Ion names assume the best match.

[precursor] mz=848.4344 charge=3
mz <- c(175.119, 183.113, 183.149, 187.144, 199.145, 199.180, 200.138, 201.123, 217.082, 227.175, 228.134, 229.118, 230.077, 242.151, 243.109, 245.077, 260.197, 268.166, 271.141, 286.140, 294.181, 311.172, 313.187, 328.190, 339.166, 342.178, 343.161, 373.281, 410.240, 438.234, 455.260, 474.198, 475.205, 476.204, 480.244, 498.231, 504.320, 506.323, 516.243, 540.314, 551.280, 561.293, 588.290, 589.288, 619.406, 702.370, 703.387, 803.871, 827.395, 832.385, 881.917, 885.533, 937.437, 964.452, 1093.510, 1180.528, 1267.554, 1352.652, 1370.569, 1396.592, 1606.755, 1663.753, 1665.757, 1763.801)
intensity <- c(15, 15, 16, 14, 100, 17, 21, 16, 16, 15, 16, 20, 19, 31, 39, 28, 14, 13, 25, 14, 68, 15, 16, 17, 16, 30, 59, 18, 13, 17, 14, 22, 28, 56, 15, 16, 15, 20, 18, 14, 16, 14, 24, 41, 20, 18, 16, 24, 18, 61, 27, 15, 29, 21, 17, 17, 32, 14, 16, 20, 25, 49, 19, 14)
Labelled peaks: 199.15 is b2, 243.11 is internal GNA, 268.17 is internal GPL, 271.14 is internal VGN, 294.18 is y2, 313.19 is internal ALQ, 342.18 is internal VGNA, 480.24 is y4, 540.31 is b6, 551.28 is y5, 803.87 is y14^2, 827.40 is y7, 832.39 is y15^2, 881.92 is y16^2, 937.44 is y17-NH3^2, 964.45 is y8, 1180.53 is y10, 1267.55 is y11, 1396.59 is y12, 1606.76 is y14, 1663.75 is y15
Match: VVVGNALQVGPLESSEHFEAADFK
Confidence: 99%
Modifications: none
Formula: C114H175N29O37
Monoisotopic mass: 2542.2704 Da
Cleavages seen: 13 of 23
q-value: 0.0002
Protein's organism: Caenorhabditis elegans

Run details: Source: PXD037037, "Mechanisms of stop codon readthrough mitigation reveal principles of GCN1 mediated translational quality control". Species listed for the study: Caenorhabditis elegans and Homo sapiens. Proteolysis: trypsin. Instrument = Q Exactive HF; fragmentation = HCD.